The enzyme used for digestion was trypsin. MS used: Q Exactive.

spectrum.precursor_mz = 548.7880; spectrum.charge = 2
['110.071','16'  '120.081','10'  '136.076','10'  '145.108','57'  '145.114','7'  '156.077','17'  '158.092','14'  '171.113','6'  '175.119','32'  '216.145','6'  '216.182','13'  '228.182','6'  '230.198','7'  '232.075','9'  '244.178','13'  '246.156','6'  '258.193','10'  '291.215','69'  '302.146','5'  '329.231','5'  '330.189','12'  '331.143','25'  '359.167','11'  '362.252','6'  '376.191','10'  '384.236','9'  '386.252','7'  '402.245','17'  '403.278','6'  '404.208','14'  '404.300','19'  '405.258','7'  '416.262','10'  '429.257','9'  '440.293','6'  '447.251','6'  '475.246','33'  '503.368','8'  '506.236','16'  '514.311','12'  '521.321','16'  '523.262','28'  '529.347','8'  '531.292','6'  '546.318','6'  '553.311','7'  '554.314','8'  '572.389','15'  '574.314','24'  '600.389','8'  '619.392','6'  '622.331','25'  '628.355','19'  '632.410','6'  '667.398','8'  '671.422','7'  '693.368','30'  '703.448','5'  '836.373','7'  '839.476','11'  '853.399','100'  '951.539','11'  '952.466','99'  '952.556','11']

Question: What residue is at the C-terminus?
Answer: Residue: arginine (R).

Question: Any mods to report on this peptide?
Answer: Yep: an iTRAQ 4-plex tag on the N-terminus and carbamidomethylation on C2.

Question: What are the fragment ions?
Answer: 175.119 is y1; 376.191 is y4; 523.262 is y5; 622.331 is y6; 693.368 is y7; 853.399 is y8; 244.178 is b1; 404.208 is b2; 475.246 is b3; 574.314 is b4; 158.092 is y1-NH3; 302.146 is y3-NH3; 359.167 is y4-NH3; 506.236 is y5-NH3; 836.373 is y8-NH3; 216.182 is a1; 447.251 is a3; 546.318 is a4; 331.143 is internal-C(cam)AV; 120.081 is imm F; 145.108 is cleaved tag

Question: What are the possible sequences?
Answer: (itraq4)-VC(cam)AVFGGSR
Certainty: near certain, 99%

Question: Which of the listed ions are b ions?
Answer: b1, b2, b3 and b4.

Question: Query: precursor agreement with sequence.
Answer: Compared with the calculated m/z (548.7881), the error amounts to -0.2 ppm.

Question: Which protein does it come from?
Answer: 3-oxoacyl-[acyl-carrier-protein] reductase (Cbr4, Q91VT4), residues 4 to 12.